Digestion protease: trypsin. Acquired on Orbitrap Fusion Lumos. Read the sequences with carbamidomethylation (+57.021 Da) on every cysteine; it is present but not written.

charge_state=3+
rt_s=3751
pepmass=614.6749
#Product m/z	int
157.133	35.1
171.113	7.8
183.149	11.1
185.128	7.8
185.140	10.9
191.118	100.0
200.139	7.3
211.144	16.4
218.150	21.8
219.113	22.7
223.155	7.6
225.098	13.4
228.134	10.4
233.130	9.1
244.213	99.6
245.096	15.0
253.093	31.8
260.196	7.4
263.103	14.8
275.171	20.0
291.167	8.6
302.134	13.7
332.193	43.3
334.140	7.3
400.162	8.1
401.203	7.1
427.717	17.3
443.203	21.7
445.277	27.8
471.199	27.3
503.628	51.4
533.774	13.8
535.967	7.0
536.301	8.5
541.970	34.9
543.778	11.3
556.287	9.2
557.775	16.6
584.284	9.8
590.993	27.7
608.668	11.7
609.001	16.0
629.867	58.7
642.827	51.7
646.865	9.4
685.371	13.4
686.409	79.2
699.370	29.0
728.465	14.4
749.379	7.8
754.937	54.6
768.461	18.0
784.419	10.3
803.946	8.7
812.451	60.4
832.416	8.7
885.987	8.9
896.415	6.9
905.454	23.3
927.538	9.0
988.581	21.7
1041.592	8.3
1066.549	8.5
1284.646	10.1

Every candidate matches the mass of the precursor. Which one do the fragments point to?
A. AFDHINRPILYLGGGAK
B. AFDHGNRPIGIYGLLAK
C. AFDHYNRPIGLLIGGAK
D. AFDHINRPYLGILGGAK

D: AFDHINRPYLGILGGAK. Ion types: b and y; matched: 15 for A, 8 for B, 17 for C and 21 for D.

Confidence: confident, 99%
Ion assignments:
a2 191.118
y13^2+ 686.409
y15^2+ 812.451
y12^2+ 629.867
y14^2+ 754.937
b11^2+ 642.827
y14^3+ 503.628
y4 332.193
y15^3+ 541.970
internal-DH 253.093
b12^2+ 699.370
y5 445.277
y16^3+ 590.993
b4 471.199
b2 219.113
y2 218.150
a4 443.203
y10 988.581
y3 275.171
b7^2+ 427.717
b9^2+ 557.775
parent-17^3+ 609.001
internal-FD 263.103
y8 728.465
internal-DH-28 225.098
parent-18^3+ 608.668
internal-IN 228.134
b14^2+ 784.419
b11 1284.646
b5 584.284
a5 556.287
y16^2+ 885.987
internal-FDH 400.162
internal-LG 171.113
b3 334.140
y2-18 200.139